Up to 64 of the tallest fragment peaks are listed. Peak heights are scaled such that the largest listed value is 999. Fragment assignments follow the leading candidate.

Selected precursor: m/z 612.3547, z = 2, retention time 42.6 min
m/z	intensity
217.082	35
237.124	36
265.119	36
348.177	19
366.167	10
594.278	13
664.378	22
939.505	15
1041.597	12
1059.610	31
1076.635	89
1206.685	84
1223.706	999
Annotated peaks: {"939.505": "y7", "1041.597": "b8-NH3", "1223.706": "parent"}
Likeliest peptide: KRKVREFNF
Conf.: 60%
Observed mass: 1222.695 Da

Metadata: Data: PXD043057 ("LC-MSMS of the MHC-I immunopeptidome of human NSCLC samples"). The specimen is from Homo sapiens. Sample conditions: material: lung tumor tissue; clinical group: non-small cell lung carcinoma; extract: MHC class I immunoprecipitation (W6/32), eluted peptides. Enzyme: none (no digestion step). Instrument for these spectra: orbitrap.